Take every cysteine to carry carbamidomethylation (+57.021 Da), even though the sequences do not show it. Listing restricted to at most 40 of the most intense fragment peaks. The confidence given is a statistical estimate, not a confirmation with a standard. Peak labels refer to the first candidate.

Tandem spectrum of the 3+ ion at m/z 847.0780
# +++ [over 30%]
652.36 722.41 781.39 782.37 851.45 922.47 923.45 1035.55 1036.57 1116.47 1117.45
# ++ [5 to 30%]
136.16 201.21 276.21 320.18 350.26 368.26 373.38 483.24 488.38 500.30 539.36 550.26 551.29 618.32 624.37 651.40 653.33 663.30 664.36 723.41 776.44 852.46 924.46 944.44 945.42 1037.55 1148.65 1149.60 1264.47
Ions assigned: 373.38: y3 | 488.38: y4 | 651.40: y5 | 722.41: y6 | 851.45: y7 | 922.47: y8 | 1035.55: y9 | 1148.65: y10 | 368.26: b3 | 539.36: b5 | 652.36: b6 | 781.39: b7 | 1116.47: b10 | 350.26: b3-H2O | 624.37: a6 | 944.44: b8 or y16^2+ | 136.16: imm(Y) | 653.33: b6 isotope | 723.41: y6 isotope | 782.37: b7 isotope | 852.46: y7 isotope | 923.45: y8 isotope | 1036.57: y9 isotope | 1117.45: b10 isotope | 1149.60: y10 isotope
Match: MVHNGIEYGDM[Oxidation]QLIAEAYDLLK (0.99)
PTMs: oxidation on M11 | Molecular formula: C112H175N27O36S2 | Share of listed intensity explained: 78% | Bond coverage: 13 of 21 | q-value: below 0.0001 | Species: Trichodesmium erythraeum

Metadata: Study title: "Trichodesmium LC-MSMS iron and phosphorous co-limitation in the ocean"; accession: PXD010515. The analysed material came from Trichodesmium erythraeum IMS101. Sample conditions: strain: IMS101. Proteolytic enzyme: trypsin. Instrument used: Orbitrap Fusion. Fragment tolerance: 0.5 m/z.